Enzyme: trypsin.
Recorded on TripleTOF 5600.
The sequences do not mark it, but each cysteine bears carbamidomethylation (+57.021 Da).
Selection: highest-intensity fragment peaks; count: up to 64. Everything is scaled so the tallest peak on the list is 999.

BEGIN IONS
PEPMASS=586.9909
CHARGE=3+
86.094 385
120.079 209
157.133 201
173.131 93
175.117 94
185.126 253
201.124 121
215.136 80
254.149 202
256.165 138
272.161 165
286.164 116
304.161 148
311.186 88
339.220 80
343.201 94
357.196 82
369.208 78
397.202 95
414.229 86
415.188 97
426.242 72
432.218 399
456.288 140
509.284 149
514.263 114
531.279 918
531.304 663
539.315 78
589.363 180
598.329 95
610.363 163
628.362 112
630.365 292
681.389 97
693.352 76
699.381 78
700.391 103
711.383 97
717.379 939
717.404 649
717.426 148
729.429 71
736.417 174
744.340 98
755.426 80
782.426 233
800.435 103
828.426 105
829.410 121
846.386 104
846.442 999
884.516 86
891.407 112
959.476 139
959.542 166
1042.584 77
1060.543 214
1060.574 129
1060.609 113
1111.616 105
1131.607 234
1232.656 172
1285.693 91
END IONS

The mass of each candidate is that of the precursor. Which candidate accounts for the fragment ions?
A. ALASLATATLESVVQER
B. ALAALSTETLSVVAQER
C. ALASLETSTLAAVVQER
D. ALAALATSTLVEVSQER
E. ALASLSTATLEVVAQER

A

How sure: 99%
Assignments: 846.442 y7 | 717.379 y6 | 531.279 y4 | 432.218 y3 | 86.094 imm. L/I | 630.365 y5 | 185.126 b2 | 1131.607 y10 | 782.426 b9-H2O | 254.149 internal LAS-H2O | 157.133 a2 | 1232.656 y11 | 272.161 internal LAS | 610.363 b7-H2O | 304.161 y2 | 456.288 b5 | 256.165 b3 | 1060.574 y9 | 201.124 internal SL | 829.410 y7-NH3 | 514.263 y4-NH3 | 628.362 b7 | 1111.616 b12-H2O | 828.426 y7-H2O | 415.188 y3-NH3 | 681.389 b8-H2O | 175.117 y1 | 343.201 b4 | 1285.693 y12-H2O | 699.381 y6-H2O | 1042.584 b11